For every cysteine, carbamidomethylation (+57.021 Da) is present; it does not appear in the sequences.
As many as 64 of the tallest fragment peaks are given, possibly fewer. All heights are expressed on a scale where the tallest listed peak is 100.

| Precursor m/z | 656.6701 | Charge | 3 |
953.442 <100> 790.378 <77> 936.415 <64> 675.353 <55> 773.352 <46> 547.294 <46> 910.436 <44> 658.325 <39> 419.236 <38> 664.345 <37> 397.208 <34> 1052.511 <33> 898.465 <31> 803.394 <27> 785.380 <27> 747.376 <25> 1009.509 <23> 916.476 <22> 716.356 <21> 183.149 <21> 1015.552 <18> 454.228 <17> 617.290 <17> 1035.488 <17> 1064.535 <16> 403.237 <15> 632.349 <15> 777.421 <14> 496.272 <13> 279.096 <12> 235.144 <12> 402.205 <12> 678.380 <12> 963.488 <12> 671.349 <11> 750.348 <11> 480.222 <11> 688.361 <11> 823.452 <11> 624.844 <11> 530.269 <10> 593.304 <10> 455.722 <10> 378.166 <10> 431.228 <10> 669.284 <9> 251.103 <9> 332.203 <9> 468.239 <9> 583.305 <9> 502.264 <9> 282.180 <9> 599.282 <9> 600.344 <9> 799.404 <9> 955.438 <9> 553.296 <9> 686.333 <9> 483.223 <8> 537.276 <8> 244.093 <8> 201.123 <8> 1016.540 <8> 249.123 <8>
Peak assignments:
332.203,y2
419.236,y3
547.294,y4
675.353,y5
790.378,y6
953.442,y7
1052.511,y8
583.305,y9 2+
431.228,b4
502.264,b5
617.290,b6
716.356,b7
803.394,b8
916.476,b9
1015.552,b10
402.205,y3-NH3
530.269,y4-NH3
658.325,y5-NH3
773.352,y6-NH3
936.415,y7-NH3
1035.488,y8-NH3
599.282,b6-H2O
785.380,b8-H2O
898.465,b9-H2O
688.361,a7
201.123,internal-SI
244.093,internal-DQ
251.103,internal-YD-CO
279.096,internal-YD
282.180,internal-PIA
378.166,internal-VYD
397.208,internal-PIAD
Match: YGPIADVSIVYDQQSR(+0.98)R
Estimated confidence: low, 50%
Not ruled out: YGPIADVSIVYDQQSRR(+0.98) (low, 45%)
The site of the modification is ambiguous.
Taxon: Homo sapiens | Measured neutral mass: 1966.988 Da

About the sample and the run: The sample was sourced from Homo sapiens. The sample: material: exosomes (extracellular vesicles) from AML blasts; clinical group: acute myeloid leukemia; method: LC-MS/MS, Q Exactive. Peptides were produced with trypsin as the protease. The data were collected using HCD fragmentation.